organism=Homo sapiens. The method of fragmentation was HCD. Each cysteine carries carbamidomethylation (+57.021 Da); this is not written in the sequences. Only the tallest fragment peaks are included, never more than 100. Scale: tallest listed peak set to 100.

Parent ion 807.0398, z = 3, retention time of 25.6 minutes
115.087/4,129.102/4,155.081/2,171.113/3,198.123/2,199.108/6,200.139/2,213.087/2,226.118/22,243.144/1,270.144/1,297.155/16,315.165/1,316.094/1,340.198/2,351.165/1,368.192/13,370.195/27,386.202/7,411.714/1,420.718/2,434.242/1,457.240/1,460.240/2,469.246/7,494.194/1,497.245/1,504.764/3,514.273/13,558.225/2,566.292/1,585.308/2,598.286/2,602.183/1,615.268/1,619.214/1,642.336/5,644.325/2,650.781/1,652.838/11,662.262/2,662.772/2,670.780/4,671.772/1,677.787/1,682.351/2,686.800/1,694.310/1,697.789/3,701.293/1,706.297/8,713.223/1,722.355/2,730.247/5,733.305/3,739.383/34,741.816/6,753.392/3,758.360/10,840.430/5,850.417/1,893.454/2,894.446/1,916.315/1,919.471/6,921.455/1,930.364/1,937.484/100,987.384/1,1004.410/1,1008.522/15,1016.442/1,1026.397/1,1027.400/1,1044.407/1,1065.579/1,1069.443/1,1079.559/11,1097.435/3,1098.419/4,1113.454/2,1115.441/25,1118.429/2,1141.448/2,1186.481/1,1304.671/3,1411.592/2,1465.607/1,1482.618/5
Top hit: [+42.0106]-KADPDCSNGQPQAAPTPGAPQNR - almost certain, 99%
Chemical formula: C98H155N33O37S | Theoretical neutral mass: 2418.0982 Da | Precursor mass error: -0.3 ppm | Matched intensity: 82%
Labelled peaks:
937.484 y9+
739.383 y7+
370.195 y7++
1115.441 b10+
226.118 internal-QP
297.155 internal-PQA
1008.522 y10+
368.192 internal-PQAA
514.273 y4+
652.838 y13++
1079.559 y11+
706.297 b13++
469.246 y9++
741.816 b14++
919.471 y9-H2O+
199.108 internal-PT
1482.618 b14+
642.336 y6+
840.430 y8+
670.780 b12++
1098.419 b10-NH3+
171.113 b1+
733.305 b14-NH3++
697.789 b13-NH3++
1304.671 y13+
504.764 y10++
1097.435 b10-H2O+
198.123 internal-QP-CO
213.087 internal-DP
585.308 y5+
420.718 y8++
558.225 b10++
155.081 internal-PG
662.262 b12-NH3++
460.240 y9-H2O++
644.325 y13-NH3++
1411.592 b13+
722.355 y7-NH3+
1465.607 b14-NH3+
270.144 internal-APT
494.194 b9++
930.364 b8+
987.384 b9+
566.292 internal-PQAAPT
497.245 y4-NH3+
411.714 y8-H2O++